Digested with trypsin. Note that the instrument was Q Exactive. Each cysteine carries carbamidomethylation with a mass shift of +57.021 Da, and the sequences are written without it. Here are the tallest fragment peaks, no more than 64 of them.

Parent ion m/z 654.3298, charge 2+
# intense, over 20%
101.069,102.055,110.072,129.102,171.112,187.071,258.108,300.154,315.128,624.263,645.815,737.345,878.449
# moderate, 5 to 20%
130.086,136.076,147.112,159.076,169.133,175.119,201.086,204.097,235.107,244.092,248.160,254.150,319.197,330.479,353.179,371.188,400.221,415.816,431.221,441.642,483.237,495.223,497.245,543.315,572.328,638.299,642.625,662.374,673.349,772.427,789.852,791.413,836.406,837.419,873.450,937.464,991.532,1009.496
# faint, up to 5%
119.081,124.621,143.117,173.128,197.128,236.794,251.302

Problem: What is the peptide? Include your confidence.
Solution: LGEATVLESM(+15.99)NK
Probability correct: 0.99

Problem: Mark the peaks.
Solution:
- Imm-E, 102.06
- y1-H2O, 129.10
- y1-NH3, 130.09
- a2, 143.12
- y1, 147.11
- b2, 171.11
- internal-GEA, 258.11
- b3, 300.15
- b4-H2O, 353.18
- b4, 371.19
- y4-CH4SO, 431.22
- y4, 495.22
- y5, 624.26
- p-NH3++, 645.82
- y6-CH4SO, 673.35
- y6, 737.35
- y7, 836.41
- y8, 937.46
Apparently also in the isolation window: ADQLSEETLATK, 2+, precursor 653.33. Ions: b2 187.07, y2 248.16, b3 315.13, y3 319.20, y6 662.37, y7 791.41, y8 878.45, y9 991.53